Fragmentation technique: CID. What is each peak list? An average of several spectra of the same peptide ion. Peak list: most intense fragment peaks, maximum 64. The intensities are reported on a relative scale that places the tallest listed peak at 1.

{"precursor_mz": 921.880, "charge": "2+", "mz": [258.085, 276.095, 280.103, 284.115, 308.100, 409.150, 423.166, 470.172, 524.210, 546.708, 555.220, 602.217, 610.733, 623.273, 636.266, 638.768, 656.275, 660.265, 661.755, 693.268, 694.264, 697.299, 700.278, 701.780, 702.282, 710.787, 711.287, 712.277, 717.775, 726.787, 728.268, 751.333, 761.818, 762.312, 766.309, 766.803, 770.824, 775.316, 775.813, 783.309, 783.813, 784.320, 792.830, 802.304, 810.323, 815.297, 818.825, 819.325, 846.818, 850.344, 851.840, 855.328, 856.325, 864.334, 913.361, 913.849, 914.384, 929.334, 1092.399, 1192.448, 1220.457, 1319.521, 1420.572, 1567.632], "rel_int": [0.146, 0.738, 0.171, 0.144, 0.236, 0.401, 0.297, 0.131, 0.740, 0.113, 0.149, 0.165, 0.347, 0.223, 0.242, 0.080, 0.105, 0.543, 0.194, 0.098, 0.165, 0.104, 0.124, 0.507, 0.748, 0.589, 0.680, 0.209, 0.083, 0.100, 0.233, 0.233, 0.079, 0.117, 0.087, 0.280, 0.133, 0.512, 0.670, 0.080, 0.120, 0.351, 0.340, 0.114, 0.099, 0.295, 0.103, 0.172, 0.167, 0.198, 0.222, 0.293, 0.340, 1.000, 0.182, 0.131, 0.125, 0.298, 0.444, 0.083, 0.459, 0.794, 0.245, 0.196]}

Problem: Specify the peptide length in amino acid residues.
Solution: Residues: 16.

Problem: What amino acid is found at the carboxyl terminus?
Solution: Proline, written P.

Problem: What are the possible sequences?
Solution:
1. THAC[Carbamidomethyl]SGNSNYQVTFC[Carbamidomethyl]P (0.99)

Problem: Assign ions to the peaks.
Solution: 276.095 = y2 | 423.166 = y3 | 524.210 = y4 | 623.273 = y5 | 751.333 = y6 | 914.384 = y7 | 470.172 = b4 | 728.268 = b7 | 815.297 = b8 | 929.334 = b9 | 1092.399 = b10 | 546.708 = b10^2+ | 1220.457 = b11 | 610.733 = b11^2+ | 1319.521 = b12 | 660.265 = b12^2+ | 1420.572 = b13 | 710.787 = b13^2+ | 1567.632 = b14 | 784.320 = b14^2+ | 864.334 = b15^2+ | 258.085 = y2-H2O | 602.217 = b11-NH3^2+ | 701.780 = b13-H2O^2+ | 702.282 = b13-NH3^2+ | 775.316 = b14-H2O^2+ | 775.813 = b14-NH3^2+ | 855.328 = b15-H2O^2+ | 700.278 = a7 | 1192.448 = a11 | 913.361 = prec-NH3^2+ | 280.103 = internal FC[Carbamidomethyl]-CO | 308.100 = internal FC[Carbamidomethyl] | 409.150 = internal TFC[Carbamidomethyl] | 711.287 = b13^2+ M+1 | 913.849 = prec-NH3^2+ M+1

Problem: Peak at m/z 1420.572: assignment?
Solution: m/z 1420.572 is identified as b13, representing the first 13 residues (THACSGNSNYQVT), charge 1+.

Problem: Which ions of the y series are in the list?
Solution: y2, y3, y4, y5, y6 and y7.

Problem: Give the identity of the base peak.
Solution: m/z 864.334, ion b15^2+, the first 15 residues (THACSGNSNYQVTFC), charge 2+.